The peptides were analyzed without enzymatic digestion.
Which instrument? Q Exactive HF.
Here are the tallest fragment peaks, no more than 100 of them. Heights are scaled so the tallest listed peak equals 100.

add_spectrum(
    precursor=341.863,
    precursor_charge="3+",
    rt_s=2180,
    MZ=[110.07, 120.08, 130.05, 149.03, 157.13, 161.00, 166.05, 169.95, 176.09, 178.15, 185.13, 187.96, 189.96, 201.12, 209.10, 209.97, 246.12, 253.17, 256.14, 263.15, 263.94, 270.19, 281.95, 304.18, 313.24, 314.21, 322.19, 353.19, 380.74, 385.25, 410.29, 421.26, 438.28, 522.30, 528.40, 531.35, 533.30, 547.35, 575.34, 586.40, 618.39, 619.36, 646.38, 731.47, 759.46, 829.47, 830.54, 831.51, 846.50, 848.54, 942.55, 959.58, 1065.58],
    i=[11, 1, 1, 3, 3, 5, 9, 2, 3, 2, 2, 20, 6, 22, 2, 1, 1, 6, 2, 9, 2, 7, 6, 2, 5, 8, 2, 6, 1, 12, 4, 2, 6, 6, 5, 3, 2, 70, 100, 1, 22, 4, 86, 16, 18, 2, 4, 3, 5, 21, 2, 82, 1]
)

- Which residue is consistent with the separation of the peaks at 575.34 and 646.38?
  The gap amounts to 71.04; the matching residue is alanine (A) at residue mass 71.04.

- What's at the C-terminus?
  Methionine, M.

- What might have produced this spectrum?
  IRAPHALVM(ox) (0.99)

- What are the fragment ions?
  110.07 = immonium H, 157.13 = internal AL-CO, 166.05 = y_1, 185.13 = internal AL, 201.12 = y_2-CH4SO, 209.10 = internal HA, 253.17 = b_2-NH3, 270.19 = b_2, 313.24 = a_3, 314.21 = y_3-CH4SO, 322.19 = internal HAL, 385.25 = y_4-CH4SO, 410.29 = a_4, 421.26 = b_4-NH3, 438.28 = b_4, 522.30 = y_5-CH4SO, 547.35 = a_5, 575.34 = b_5, 618.39 = a_6, 619.36 = y_6-CH4SO, 646.38 = b_6, 731.47 = a_7, 759.46 = b_7, 846.50 = y_8-CH4SO